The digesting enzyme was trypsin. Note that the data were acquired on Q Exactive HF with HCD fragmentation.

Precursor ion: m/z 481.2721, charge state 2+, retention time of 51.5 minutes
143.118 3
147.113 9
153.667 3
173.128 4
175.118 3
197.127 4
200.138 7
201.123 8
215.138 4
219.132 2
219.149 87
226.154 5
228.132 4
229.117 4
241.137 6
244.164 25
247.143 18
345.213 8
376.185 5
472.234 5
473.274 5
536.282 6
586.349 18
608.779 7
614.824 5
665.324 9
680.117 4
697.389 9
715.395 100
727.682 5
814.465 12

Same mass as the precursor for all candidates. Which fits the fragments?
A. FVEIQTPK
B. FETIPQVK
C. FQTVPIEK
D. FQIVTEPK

Option A, FVEIQTPK. Matched b and y ion counts: 9 for A, 2 for B, 2 for C and 3 for D.

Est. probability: 99%
Matched peaks: 147.11 y(1) | 201.12 int(VE-CO) | 219.15 a(2) | 226.15 y(2)-H2O | 228.13 y(4)-H2O++ | 229.12 int(VE) | 244.16 y(2) | 247.14 b(2) | 345.21 y(3) | 376.19 b(3) | 473.27 y(4) | 586.35 y(5) | 697.39 y(6)-H2O | 715.40 y(6) | 814.47 y(7)